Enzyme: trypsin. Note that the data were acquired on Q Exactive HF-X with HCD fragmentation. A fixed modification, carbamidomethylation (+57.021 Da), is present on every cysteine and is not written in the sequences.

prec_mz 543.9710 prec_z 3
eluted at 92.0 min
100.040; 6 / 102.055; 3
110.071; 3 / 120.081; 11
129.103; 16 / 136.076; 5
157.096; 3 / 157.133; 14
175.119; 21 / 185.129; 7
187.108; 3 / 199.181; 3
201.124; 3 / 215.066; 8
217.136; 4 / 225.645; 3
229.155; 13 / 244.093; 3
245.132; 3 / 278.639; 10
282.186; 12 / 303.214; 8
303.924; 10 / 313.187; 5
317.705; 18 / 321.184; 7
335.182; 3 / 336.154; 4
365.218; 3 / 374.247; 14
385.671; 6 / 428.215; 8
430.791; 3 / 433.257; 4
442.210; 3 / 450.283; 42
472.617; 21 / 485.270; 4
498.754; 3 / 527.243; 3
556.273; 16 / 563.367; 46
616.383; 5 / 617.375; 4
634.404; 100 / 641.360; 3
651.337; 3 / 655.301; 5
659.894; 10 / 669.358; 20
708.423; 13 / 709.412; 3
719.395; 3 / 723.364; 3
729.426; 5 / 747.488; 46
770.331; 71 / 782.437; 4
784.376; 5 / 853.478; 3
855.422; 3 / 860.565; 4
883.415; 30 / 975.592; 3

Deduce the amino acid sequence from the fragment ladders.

Precursor m/z = 543.9710, charge = 3+, neutral mass = 1628.891 Da.

y series, C-terminal end first, starting from the mass of water plus a proton (19.018):
y1 175.119: +156.101 = R
y2 303.214: +128.095 = K
y3 450.283: +147.069 = F
y4 563.367: +113.084 = L/I
y5 634.404: +71.037 = A
y6 747.488: +113.084 = L/I
y7 860.565: +113.077 = L/I
y8 975.592: +115.027 = D
The gap from the last y ion to the whole peptide (MH+) is 654.31, which corresponds to an unread stretch

b ladder from the N-terminus, baseline proton = 1.007:
b1 100.040: +99.033 = G with the terminal +42.01
b2 215.066: +115.026 = D
b? 527.243: +312.177 = an unread stretch
b? 655.301: +128.058 = Q
b? 770.331: +115.030 = D
b? 883.415: +113.084 = L/I

So far the sequence reads [Acetyl]-GD<312.177>QDLLALFKR, with masses in place of the unread parts. L = Leu or Ile.

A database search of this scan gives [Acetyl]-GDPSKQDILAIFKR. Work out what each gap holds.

312.177 = PSK (calculated 312.180)
Calculated mass 1628.889 Da; observed 1628.891 Da.

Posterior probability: 99%
Marked peaks: y5 (634.404), b7 (770.331), y4 (563.367), y6 (747.488), y3 (450.283), b8 (883.415), y12³⁺ (472.617), y1 (175.119), internal PSKQDI (669.358), y5²⁺ (317.705), internal PSKQD (556.273), y6²⁺ (374.247), internal LA-CO (157.133), y12²⁺ (708.423), y4²⁺ (282.186), imm. F (120.081), y11²⁺ (659.894), internal DPSK (428.215), b2 (215.066), y2 (303.214), internal LA (185.129), b7²⁺ (385.671), b1 (100.040), y10²⁺ (616.383), internal PSK (313.187), b6 (655.301), y5-NH3 (617.375), y3-NH3 (433.257), internal KQDI (485.270), y7 (860.565), a8 (855.422), y7²⁺ (430.791), internal QD (244.093), y8 (975.592), y3²⁺ (225.645), b8²⁺ (442.210), b9²⁺ (498.754), b5 (527.243), b13-H2O²⁺ (719.395)